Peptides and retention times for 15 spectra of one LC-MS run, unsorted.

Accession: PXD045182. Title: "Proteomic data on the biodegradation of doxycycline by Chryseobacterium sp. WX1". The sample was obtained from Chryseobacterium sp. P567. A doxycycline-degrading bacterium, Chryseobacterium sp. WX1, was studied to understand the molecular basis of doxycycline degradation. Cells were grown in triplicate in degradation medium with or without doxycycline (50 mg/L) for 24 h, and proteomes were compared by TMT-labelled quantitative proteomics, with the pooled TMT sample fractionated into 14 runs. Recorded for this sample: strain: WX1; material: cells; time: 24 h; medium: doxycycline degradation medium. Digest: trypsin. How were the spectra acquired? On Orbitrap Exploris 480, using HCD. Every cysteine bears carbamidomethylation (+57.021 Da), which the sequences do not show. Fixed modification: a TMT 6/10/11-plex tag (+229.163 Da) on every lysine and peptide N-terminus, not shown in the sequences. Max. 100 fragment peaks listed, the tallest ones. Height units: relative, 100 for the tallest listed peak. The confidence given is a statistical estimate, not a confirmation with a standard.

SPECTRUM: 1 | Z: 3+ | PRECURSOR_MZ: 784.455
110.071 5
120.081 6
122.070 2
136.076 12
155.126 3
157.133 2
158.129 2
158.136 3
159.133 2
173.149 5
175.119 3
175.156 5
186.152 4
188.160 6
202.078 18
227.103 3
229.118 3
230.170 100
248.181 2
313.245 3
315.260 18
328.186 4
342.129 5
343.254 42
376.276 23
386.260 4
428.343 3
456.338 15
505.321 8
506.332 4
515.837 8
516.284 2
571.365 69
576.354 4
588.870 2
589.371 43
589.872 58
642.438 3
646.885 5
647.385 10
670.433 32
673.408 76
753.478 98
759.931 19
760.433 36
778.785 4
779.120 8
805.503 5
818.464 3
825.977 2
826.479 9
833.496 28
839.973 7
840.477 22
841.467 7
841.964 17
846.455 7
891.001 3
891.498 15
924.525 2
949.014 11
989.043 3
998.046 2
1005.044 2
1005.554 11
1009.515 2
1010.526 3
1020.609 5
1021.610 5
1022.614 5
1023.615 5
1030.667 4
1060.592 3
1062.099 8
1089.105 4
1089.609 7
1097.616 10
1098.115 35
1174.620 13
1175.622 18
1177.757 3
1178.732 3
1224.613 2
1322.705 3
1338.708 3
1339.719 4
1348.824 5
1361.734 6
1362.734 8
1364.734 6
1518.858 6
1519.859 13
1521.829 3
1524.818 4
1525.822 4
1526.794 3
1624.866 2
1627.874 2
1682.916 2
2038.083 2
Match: LIDVYPEDFKPAEK
Match probability: 0.99
Marked peaks: imm F (120.081), imm Y (136.076), intact tag (230.170), a1 (315.260), int. IDV (328.186), int. PED (342.129), b1 (343.254), y1 (376.276), a2 (428.343), b2 (456.338), y2 (505.321), y5++ (515.837), b3 (571.365), y3 (576.354), y6++ (589.371), y6++ isotope (589.872), a4 (642.438), y7++ (646.885), b4 (670.433), y4 (673.408), y9++ (759.931), precursor-NH3+++ (778.785), precursor-NH3+++ isotope (779.120), a5 (805.503), b5 (833.496), b10++ (839.973), y10++ (841.467), int. PEDFK (846.455), y11++ (891.001), y13++ (1005.044), y5 (1030.667), b8 (1174.620), b8 isotope (1175.622), y9 (1518.858)
Retention time: 38.2 min

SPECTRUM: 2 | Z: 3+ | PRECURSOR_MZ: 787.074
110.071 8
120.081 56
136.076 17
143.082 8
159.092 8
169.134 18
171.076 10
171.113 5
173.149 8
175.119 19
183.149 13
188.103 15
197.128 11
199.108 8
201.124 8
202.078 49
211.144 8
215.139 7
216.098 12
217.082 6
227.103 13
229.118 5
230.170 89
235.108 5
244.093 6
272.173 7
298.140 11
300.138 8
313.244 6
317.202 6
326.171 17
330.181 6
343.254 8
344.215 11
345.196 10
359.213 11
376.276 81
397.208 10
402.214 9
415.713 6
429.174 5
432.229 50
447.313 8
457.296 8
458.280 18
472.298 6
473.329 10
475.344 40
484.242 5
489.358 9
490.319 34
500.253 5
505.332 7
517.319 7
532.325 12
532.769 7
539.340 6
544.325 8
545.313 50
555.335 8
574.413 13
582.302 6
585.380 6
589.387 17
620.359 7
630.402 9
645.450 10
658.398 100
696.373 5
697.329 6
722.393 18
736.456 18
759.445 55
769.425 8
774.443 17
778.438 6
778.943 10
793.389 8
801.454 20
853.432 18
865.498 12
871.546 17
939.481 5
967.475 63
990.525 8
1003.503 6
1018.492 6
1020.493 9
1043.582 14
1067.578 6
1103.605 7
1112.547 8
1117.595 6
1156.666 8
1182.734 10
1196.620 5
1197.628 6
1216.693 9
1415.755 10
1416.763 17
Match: YLSEMNPVEAMEFVNK
Match probability: 0.99
Marked peaks: imm F (120.081), imm Y (136.076), intact tag (230.170), int. PVE (326.171), y1 (376.276), int. PVEA (397.208), y2 (490.319), y3 (589.387), b4 (722.393), y4 (736.456), b5 (853.432), y5 (865.498), a6 (939.481), b6 (967.475), y7 (1067.578), y8 (1196.620), y8 isotope (1197.628)
Retention time: 42.3 min

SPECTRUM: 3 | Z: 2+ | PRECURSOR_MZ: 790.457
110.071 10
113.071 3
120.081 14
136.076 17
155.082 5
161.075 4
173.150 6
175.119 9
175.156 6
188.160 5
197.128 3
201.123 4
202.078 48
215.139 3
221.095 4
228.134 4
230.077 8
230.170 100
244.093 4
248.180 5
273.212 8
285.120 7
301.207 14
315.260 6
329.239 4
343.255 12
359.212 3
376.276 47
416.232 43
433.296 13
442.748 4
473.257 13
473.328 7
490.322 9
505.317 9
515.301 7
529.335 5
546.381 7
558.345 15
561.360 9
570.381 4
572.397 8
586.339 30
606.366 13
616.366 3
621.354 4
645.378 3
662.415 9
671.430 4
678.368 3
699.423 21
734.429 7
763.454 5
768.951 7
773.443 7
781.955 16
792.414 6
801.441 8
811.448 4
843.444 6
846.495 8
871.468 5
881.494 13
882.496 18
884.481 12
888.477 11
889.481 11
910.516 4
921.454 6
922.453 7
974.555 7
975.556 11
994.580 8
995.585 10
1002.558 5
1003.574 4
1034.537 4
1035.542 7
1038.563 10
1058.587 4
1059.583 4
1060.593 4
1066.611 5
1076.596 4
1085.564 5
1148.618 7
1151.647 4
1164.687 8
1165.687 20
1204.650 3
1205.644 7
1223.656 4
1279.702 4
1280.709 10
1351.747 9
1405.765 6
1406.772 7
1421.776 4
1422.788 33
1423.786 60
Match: ADGLIFQTEK
Match probability: 0.99
Marked peaks: imm F (120.081), intact tag (230.170), a1 (273.212), b1 (301.207), y1 (376.276), b2 (416.232), b3 (473.257), y2 (505.317), a4 (558.345), b4 (586.339), y3 (606.366), a5 (671.430), b5 (699.423), y4 (734.429), precursor-NH3++ (781.955), b6 (846.495), y5 (881.494), b7 (974.555), y6 (994.580), y6 isotope (995.585), b8-NH3 (1058.587), b8-NH3 isotope (1059.583), b8-NH3 2nd isotope (1060.593), y8 (1164.687), b9 (1204.650), y9 (1279.702)
Retention time: 35.3 min

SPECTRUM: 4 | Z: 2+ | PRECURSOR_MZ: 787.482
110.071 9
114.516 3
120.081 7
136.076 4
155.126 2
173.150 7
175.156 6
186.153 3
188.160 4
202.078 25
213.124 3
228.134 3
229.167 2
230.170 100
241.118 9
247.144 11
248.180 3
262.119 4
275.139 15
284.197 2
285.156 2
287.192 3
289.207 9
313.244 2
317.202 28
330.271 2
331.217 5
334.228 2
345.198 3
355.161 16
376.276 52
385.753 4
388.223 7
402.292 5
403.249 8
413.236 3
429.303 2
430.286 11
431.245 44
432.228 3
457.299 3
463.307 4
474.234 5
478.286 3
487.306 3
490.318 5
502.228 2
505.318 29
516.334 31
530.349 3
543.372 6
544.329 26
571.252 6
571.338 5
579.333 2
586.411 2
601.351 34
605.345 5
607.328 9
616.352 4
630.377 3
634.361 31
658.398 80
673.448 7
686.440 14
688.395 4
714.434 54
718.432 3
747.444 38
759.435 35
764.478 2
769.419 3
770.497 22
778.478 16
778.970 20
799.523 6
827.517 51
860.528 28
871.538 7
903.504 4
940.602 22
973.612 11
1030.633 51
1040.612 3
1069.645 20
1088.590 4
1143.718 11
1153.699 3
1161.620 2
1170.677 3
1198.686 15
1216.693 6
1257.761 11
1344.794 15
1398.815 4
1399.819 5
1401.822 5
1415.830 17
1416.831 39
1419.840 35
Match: SNIGLIIEEK
Match probability: 0.99
Marked peaks: int. NI (228.134), intact tag (230.170), int. IGL (284.197), int. NIG (285.156), a1 (289.207), b1 (317.202), y1 (376.276), a2 (403.249), b2-H2O (413.236), b2 (431.245), y6++ (487.306), y2 (505.318), a3 (516.334), b3 (544.329), b4 (601.351), y3-H2O (616.352), y3 (634.361), a5 (686.440), b5 (714.434), y4 (747.444), precursor-H2O++ (778.478), precursor-NH3++ (778.970), a6 (799.523), b6 (827.517), y5 (860.528), b7 (940.602), y6 (973.612), y7 (1030.633), b8 (1069.645), y8 (1143.718), b9 (1198.686), y9 (1257.761)
Retention time: 36.8 min

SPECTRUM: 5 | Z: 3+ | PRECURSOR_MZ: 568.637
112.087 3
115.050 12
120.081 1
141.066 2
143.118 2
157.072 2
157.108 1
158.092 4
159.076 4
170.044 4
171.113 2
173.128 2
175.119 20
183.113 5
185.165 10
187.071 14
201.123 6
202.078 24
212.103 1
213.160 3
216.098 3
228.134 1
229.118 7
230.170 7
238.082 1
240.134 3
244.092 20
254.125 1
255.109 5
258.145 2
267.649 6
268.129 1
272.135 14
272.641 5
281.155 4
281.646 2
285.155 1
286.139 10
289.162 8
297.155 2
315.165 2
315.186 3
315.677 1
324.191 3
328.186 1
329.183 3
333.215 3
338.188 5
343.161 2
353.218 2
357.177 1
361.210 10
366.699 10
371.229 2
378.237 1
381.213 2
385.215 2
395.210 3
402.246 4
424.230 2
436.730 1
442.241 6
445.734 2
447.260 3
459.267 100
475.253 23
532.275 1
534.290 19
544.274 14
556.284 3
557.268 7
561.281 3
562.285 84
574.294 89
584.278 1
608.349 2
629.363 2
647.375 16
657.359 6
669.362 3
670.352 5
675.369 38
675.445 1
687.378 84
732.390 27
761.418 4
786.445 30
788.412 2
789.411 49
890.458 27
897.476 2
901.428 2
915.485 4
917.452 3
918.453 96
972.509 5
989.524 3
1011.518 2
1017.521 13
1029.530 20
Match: MNSLGGEVLDGLNR
Match probability: 0.99
Marked peaks: imm R-NH3 (112.087), int. GG (115.050), int. LG-CO (143.118), y1-H2O (157.108), y1-NH3 (158.092), int. GE-CO (159.076), int. LG (171.113), int. SL-CO (173.128), y1 (175.119), int. SL-H2O (183.113), int. VL-CO (185.165), int. GE (187.071), int. SL (201.123), int. VL (213.160), int. LN (228.134), int. EV (229.118), intact tag (230.170), int. SLG-H2O (240.134), int. GGE (244.092), int. SLG (258.145), int. GEV-H2O (268.129), y2-NH3 (272.135), int. GLN (285.155), int. GEV (286.139), y2 (289.162), int. NSL-H2O (297.155), int. NSL (315.165), int. VLD (328.186), a1 (333.215), int. GGEV (343.161), int. LGGE (357.177), b1 (361.210), y3-NH3 (385.215), y3 (402.246), y4-NH3 (442.241), a2 (447.260), y4 (459.267), b2 (475.253), a3 (534.290), b3-H2O (544.274), y5-H2O (556.284), y5-NH3 (557.268), b3 (562.285), y5 (574.294), a4 (647.375), b4-H2O (657.359), y6-H2O (669.362), y6-NH3 (670.352), b4 (675.369), y6 (687.378), b5 (732.390), a6 (761.418), y7 (786.445), b6 (789.411), a7 (890.458), y8-H2O (897.476), b7-NH3 (901.428), y8 (915.485), b7 (918.453), y9 (972.509), a8 (989.524), y10-H2O (1011.518), b8 (1017.521), y10 (1029.530)
Retention time: 35.4 min

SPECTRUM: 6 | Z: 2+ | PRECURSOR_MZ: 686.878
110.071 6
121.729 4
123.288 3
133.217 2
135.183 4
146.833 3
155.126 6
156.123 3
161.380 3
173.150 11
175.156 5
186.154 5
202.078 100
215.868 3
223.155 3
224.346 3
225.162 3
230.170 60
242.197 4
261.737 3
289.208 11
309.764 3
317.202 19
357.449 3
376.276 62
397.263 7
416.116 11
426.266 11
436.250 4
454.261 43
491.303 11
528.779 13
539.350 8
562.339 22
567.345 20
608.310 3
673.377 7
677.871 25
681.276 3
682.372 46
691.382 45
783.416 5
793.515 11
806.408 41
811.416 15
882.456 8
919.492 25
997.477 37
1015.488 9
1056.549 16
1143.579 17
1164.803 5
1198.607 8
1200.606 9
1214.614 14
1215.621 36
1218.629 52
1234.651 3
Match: SHIDEADK
Match probability: 0.99
Marked peaks: imm H (110.071), intact tag (230.170), a1 (289.208), b1 (317.202), y1 (376.276), a2 (426.266), b2-H2O (436.250), b2 (454.261), y2 (491.303), y7++ (528.779), a3 (539.350), y3 (562.339), b3 (567.345), y4-H2O (673.377), precursor-H2O++ (677.871), b4 (682.372), y4 (691.382), a5 (783.416), y5 (806.408), b5 (811.416), b6 (882.456), y6 (919.492), b7 (997.477), y7 (1056.549)
Retention time: 13.3 min

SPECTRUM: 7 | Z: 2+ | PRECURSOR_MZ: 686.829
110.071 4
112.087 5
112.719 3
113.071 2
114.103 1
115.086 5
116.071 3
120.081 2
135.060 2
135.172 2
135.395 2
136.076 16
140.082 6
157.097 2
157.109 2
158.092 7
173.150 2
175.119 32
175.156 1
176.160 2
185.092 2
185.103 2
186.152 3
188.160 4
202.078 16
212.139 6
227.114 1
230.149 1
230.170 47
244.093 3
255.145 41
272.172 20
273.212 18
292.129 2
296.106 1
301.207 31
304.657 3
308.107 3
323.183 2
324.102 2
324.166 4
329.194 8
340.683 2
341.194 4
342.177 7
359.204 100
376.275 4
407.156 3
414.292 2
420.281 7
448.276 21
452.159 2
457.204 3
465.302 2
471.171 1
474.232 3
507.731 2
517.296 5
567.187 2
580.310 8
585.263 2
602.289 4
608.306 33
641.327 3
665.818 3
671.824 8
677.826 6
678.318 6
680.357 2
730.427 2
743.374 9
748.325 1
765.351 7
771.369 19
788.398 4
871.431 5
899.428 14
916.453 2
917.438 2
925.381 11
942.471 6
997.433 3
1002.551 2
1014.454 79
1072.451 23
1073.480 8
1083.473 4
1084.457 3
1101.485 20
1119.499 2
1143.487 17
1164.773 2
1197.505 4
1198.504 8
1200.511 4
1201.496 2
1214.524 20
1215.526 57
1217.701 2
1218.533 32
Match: AFCYQDSPR
Match probability: 0.99
Marked peaks: imm R-NH3 (112.087), imm F (120.081), imm Y (136.076), int. SP-CO (157.097), y1-H2O (157.109), y1-NH3 (158.092), y1 (175.119), int. SP (185.092), intact tag (230.170), int. QD (244.093), y2-NH3 (255.145), y2 (272.172), a1 (273.212), int. YQ (292.129), int. CY-CO (296.106), b1 (301.207), int. FC (308.107), int. CY (324.102), y3-H2O (341.194), y3-NH3 (342.177), y3 (359.204), int. YQD (407.156), a2 (420.281), b2 (448.276), int. CYQ (452.159), y4-NH3 (457.204), int. FCY (471.171), y4 (474.232), int. CYQD (567.187), a3 (580.310), y5-NH3 (585.263), y5 (602.289), b3 (608.306), precursor-H2O++ (677.826), precursor-NH3++ (678.318), a4 (743.374), y6-NH3 (748.325), y6 (765.351), b4 (771.369), a5 (871.431), b5 (899.428), y7 (925.381), b6-NH3 (997.433), b6 (1014.454), y8 (1072.451), b7-H2O (1083.473), b7-NH3 (1084.457), b7 (1101.485)
Retention time: 21.0 min

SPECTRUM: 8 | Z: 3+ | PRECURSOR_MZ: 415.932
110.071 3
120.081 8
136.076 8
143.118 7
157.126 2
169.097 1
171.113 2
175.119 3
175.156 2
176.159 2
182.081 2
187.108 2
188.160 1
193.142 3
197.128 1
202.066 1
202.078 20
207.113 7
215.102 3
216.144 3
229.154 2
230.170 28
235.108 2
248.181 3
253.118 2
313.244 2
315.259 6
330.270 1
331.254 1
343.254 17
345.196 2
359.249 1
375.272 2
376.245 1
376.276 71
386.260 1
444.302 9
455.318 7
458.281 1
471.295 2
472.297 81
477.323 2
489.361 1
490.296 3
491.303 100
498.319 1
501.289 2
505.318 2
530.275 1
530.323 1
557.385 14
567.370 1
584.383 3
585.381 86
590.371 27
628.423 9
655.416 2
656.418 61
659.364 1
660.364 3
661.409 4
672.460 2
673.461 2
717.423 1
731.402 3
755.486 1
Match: LELAVDK
Match probability: 0.99
Marked peaks: int. AV-CO (143.118), int. AV (171.113), int. VD-CO (187.108), int. VD (215.102), intact tag (230.170), a1 (315.259), b1 (343.254), y1-NH3 (359.249), y1 (376.276), a2 (444.302), b2 (472.297), y2 (491.303), a3 (557.385), b3-H2O (567.370), b3 (585.381), y3 (590.371), a4 (628.423), b4 (656.418), y4 (661.409), b5 (755.486)
Retention time: 33.0 min

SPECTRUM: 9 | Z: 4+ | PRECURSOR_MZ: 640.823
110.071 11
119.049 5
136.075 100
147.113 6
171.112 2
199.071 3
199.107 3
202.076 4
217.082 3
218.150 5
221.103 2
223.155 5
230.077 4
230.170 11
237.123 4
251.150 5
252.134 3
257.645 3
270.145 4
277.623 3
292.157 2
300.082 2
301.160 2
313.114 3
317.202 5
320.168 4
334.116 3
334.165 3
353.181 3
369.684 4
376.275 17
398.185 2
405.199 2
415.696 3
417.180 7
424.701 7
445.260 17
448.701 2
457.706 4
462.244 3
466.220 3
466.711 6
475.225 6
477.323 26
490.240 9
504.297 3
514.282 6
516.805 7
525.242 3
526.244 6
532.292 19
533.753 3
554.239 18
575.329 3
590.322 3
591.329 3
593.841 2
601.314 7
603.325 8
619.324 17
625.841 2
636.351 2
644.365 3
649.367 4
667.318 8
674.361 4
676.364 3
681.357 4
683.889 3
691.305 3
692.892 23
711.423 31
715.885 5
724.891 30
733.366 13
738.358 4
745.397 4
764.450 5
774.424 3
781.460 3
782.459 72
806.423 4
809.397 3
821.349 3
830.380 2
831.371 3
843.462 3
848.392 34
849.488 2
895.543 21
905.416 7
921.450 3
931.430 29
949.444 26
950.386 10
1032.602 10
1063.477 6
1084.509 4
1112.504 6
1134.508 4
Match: SQSSNDTYPTAM[Oxidation]HIAAYTK
Match probability: 0.99
Marked peaks: imm H (110.071), imm Y (136.075), int. PT-CO (171.112), int. DT-H2O (199.071), int. PT (199.107), int. DT (217.082), int. HI-CO (223.155), int. ND (230.077), intact tag (230.170), int. HI (251.150), int. PTA-H2O (252.134), int. PTA (270.145), b1 (317.202), y1 (376.275), int. M[Oxidation]HI (398.185), int. PTAM[Oxidation] (417.180), b2 (445.260), y2 (477.323), a3 (504.297), b3-H2O (514.282), y7++ (516.805), b3 (532.292), int. PTAM[Oxidation]H (554.239), y8++ (590.322), a4 (591.329), y9-CH4SO++ (593.841), b4-H2O (601.314), b4 (619.324), y9++ (625.841), y10-CH4SO++ (644.365), int. PTAM[Oxidation]HI (667.318), y10++ (676.364), y11-CH4SO++ (692.892), y4 (711.423), y11-H2O++ (715.885), y11++ (724.891), b5 (733.366), y5-H2O (764.450), y12-CH4SO++ (774.424), y5 (782.459), y12++ (806.423), b6-H2O (830.380), b6-NH3 (831.371), b6 (848.392), y6 (895.543), a7 (921.450), b7-H2O (931.430), b7 (949.444), y7 (1032.602), a8 (1084.509), b8 (1112.504)
Retention time: 24.9 min

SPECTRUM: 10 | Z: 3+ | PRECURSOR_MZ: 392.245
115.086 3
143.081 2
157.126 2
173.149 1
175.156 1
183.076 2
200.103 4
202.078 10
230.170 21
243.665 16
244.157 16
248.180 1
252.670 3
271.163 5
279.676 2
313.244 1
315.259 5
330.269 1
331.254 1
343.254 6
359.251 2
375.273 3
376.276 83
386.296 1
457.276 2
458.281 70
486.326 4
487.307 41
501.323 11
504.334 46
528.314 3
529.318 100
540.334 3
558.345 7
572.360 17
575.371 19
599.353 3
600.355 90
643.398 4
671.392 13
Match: IDAAAQK
Match probability: 0.99
Marked peaks: int. AA-CO (115.086), int. AA (143.081), int. AQ (200.103), intact tag (230.170), y2-NH3++ (244.157), y2++ (252.670), y3-NH3++ (279.676), a1 (315.259), b1 (343.254), y1-NH3 (359.251), y1 (376.276), b2 (458.281), y2-H2O (486.326), y2-NH3 (487.307), a3 (501.323), y2 (504.334), b3 (529.318), y3-NH3 (558.345), a4 (572.360), y3 (575.371), b4 (600.355), a5 (643.398), b5 (671.392)
Retention time: 19.8 min

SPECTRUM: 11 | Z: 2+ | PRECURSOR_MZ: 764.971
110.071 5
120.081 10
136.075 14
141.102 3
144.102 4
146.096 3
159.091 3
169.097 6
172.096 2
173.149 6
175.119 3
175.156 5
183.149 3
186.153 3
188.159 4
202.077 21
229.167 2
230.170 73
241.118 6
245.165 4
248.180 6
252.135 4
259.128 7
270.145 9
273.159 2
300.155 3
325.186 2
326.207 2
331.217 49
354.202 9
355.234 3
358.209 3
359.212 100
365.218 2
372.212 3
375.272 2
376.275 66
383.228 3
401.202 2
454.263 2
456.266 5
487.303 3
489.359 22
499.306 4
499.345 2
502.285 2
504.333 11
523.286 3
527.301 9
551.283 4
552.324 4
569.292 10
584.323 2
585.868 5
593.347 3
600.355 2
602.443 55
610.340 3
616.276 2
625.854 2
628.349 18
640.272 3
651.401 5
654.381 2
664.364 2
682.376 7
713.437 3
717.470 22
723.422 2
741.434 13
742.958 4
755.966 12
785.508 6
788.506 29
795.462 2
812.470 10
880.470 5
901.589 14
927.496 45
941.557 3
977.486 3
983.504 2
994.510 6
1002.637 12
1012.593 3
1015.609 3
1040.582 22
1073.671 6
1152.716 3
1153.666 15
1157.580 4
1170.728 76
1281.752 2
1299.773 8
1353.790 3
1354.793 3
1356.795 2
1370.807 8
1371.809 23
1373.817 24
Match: EPATLADLIK
Match probability: 0.99
Marked peaks: int. PA-CO (141.102), int. PA (169.097), intact tag (230.170), int. PAT-H2O (252.135), int. PAT (270.145), int. LAD (300.155), a1 (331.217), b1 (359.212), y1 (376.275), int. PATL (383.228), int. TLAD (401.202), int. PATLA (454.263), b2 (456.266), y2 (489.359), a3 (499.306), b3 (527.301), int. PATLAD (569.292), y9++ (585.868), a4 (600.355), y3 (602.443), b4-H2O (610.340), b4 (628.349), a5 (713.437), y4 (717.470), b5-H2O (723.422), b5 (741.434), precursor-H2O++ (755.966), y5 (788.506), b6 (812.470), y6 (901.589), b7 (927.496), y7 (1002.637), a8 (1012.593), b8 (1040.582), y8 (1073.671), y9-H2O (1152.716), b9 (1153.666), y9 (1170.728)
Retention time: 39.8 min

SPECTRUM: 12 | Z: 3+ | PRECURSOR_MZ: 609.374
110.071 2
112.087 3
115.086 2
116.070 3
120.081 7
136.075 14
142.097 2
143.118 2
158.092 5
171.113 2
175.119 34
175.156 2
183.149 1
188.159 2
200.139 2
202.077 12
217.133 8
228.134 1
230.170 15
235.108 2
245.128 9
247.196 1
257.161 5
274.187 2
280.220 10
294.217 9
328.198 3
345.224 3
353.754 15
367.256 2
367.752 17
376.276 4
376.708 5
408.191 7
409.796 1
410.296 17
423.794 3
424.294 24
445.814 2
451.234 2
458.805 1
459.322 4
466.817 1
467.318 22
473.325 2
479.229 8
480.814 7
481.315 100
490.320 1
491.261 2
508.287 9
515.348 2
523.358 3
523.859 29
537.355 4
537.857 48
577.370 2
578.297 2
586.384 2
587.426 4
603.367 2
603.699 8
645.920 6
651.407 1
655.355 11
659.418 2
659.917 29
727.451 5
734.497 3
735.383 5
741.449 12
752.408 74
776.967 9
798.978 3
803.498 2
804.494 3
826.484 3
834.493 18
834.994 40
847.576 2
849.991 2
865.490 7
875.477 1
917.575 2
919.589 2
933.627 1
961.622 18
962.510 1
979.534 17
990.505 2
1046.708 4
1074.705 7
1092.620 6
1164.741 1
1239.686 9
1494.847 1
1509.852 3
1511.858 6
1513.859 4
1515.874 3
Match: KFLNIPFYAVR
Match probability: 0.99
Marked peaks: imm R-NH3 (112.087), imm F (120.081), imm Y (136.075), int. AV-CO (143.118), y1-NH3 (158.092), int. AV (171.113), y1 (175.119), int. LN-CO (200.139), int. PF-CO (217.133), int. LN (228.134), intact tag (230.170), int. YA (235.108), int. PF (245.128), y2-NH3 (257.161), y2 (274.187), b1++ (294.217), y3-NH3 (328.198), y3 (345.224), b2++ (367.752), y6++ (376.708), int. PFY (408.191), b3++ (424.294), int. PFYA (479.229), b4++ (481.315), y4-NH3 (491.261), y4 (508.287), b5++ (537.857), int. PFYAV (578.297), b6++ (586.384), b1 (587.426), precursor-H2O+++ (603.367), precursor-NH3+++ (603.699), b7-NH3++ (651.407), y5 (655.355), b7++ (659.917), b2 (734.497), y6-NH3 (735.383), b8++ (741.449), y6 (752.408), b9++ (776.967), b3 (847.576), y7 (865.490), a4 (933.627), b4 (961.622), y8-NH3 (962.510), y8 (979.534), a5 (1046.708), b5 (1074.705), y9 (1092.620), y10 (1239.686)
Retention time: 40.6 min

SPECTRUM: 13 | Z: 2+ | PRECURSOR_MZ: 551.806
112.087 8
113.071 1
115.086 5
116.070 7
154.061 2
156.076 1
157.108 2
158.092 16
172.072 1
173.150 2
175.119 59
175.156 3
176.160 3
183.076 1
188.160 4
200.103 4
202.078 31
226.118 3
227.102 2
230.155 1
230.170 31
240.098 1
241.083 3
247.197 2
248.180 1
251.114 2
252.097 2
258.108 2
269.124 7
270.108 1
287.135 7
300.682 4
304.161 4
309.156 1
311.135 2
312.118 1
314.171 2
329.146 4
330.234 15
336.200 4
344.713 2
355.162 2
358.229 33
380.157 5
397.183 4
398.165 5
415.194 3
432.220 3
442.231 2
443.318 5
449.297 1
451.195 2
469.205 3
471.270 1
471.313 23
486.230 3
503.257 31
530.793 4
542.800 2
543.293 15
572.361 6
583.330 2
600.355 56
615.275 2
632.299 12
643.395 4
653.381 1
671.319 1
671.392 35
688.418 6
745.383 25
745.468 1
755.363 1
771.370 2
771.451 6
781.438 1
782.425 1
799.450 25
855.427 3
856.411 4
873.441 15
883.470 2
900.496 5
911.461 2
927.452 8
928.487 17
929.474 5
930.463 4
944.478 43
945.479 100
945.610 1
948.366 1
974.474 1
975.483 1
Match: QIEAQER
Match probability: 0.99
Marked peaks: imm R-NH3 (112.087), y1-H2O (157.108), y1-NH3 (158.092), y1 (175.119), int. AQ (200.103), intact tag (230.170), int. QE-H2O (240.098), int. QE (258.108), y2-NH3 (287.135), y2 (304.161), int. EAQ-H2O (311.135), int. IEA (314.171), int. EAQ (329.146), a1 (330.234), b1 (358.229), y3-NH3 (415.194), y3 (432.220), int. IEAQ (442.231), a2 (443.318), b2 (471.313), y4-NH3 (486.230), y4 (503.257), precursor-H2O++ (542.800), precursor-NH3++ (543.293), a3 (572.361), b3-NH3 (583.330), b3 (600.355), y5-NH3 (615.275), y5 (632.299), a4 (643.395), b4-H2O (653.381), b4 (671.392), y6 (745.383), a5 (771.451), b5-H2O (781.438), b5-NH3 (782.425), b5 (799.450), a6 (900.496), b6-NH3 (911.461), b6 (928.487)
Retention time: 11.9 min

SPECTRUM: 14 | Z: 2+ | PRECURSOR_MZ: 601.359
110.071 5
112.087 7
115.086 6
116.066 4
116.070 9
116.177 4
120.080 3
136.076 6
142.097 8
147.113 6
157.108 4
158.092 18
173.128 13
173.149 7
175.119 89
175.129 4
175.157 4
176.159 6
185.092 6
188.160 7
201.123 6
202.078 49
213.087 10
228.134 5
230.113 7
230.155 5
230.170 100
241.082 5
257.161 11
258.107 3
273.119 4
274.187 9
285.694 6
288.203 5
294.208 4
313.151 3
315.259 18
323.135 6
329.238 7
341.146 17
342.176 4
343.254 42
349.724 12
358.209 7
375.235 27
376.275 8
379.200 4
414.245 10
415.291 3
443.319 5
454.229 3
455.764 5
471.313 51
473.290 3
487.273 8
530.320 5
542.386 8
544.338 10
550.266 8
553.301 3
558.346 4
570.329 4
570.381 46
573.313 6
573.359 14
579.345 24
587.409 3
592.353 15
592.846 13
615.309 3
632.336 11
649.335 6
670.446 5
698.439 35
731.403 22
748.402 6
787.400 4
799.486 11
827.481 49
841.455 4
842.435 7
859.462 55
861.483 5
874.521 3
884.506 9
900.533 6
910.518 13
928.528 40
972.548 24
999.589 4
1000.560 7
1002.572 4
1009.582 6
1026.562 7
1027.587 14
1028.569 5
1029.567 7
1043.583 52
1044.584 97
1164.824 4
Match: LQVQETVR
Match probability: 0.99
Marked peaks: imm R-NH3 (112.087), y1-H2O (157.108), y1-NH3 (158.092), int. TV-CO (173.128), y1 (175.119), int. TV (201.123), int. QV (228.134), int. QE-CO (230.113), intact tag (230.170), y2-NH3 (257.161), int. QE (258.107), y2 (274.187), a1 (315.259), b1 (343.254), y3-NH3 (358.209), y3 (375.235), a2 (443.319), b2 (471.313), a3 (542.386), b3 (570.381), precursor-H2O++ (592.353), precursor-NH3++ (592.846), y5-NH3 (615.309), y5 (632.336), a4 (670.446), b4 (698.439), y6 (731.403), a5 (799.486), b5 (827.481), y7-H2O (841.455), y7-NH3 (842.435), y7 (859.462), a6 (900.533), b6-H2O (910.518), b6 (928.528), b7-H2O (1009.582)
Retention time: 21.4 min

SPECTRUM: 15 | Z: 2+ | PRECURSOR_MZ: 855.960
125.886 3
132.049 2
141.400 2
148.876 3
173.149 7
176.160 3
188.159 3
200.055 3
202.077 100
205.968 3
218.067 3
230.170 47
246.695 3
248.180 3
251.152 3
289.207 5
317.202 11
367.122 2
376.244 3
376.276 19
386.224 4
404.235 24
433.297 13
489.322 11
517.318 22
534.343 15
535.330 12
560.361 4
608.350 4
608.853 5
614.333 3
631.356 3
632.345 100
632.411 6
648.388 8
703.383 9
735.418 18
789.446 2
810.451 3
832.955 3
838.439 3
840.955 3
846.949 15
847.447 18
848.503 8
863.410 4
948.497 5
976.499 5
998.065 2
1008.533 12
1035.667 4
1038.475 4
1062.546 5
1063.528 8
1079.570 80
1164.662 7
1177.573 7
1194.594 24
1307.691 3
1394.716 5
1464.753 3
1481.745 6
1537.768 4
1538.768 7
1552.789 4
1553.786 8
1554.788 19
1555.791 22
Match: SSLDACLSNTGK
Match probability: 0.99
Marked peaks: intact tag (230.170), a1 (289.207), b1 (317.202), y1 (376.276), b2-H2O (386.224), b2 (404.235), y2 (433.297), a3 (489.322), b3 (517.318), y3 (534.343), b4-H2O (614.333), y4-NH3 (631.356), b4 (632.345), y4 (648.388), b5 (703.383), y5 (735.418), precursor-H2O++ (846.949), precursor-NH3++ (847.447), y6 (848.503), b6 (863.410), a7 (948.497), b7 (976.499), y7 (1008.533), y8-NH3 (1062.546), b8 (1063.528), y8 (1079.570), b9 (1177.573), y9 (1194.594), y10 (1307.691), y11 (1394.716)
Retention time: 24.5 min